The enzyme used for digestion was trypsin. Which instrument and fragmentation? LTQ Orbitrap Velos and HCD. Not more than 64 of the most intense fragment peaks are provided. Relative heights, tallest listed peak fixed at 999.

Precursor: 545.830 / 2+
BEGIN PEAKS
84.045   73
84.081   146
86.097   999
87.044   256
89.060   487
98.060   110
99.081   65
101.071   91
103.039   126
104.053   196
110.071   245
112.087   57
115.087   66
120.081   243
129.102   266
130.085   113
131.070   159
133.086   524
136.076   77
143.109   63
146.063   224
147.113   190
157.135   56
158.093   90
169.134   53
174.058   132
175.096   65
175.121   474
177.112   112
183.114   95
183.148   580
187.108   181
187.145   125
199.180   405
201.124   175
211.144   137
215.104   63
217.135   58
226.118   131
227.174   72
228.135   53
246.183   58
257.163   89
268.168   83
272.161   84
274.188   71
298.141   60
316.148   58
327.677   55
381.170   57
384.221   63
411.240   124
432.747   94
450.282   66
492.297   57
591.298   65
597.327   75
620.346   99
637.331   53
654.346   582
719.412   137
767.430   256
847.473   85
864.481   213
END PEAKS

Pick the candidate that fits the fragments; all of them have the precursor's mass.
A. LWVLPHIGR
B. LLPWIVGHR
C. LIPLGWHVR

C: LIPLGWHVR. Count of matched b and y ions: 1 for A, 6 for B and 11 for C.

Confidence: secure, 99%
Fragment ions: 86.10 is Imm-L/I | 110.07 is Imm-H | 112.09 is Imm-R-NH3 | 158.09 is y1-NH3 | 175.12 is y1 | 199.18 is a2 | 227.17 is b2 | 257.16 is y2-NH3 | 268.17 is int(PLG) | 274.19 is y2 | 327.68 is y5++ | 381.17 is int(GWH) | 384.22 is y6++ | 411.24 is y3 | 432.75 is y7++ | 597.33 is y4 | 637.33 is y5-NH3 | 654.35 is y5 | 767.43 is y6 | 864.48 is y7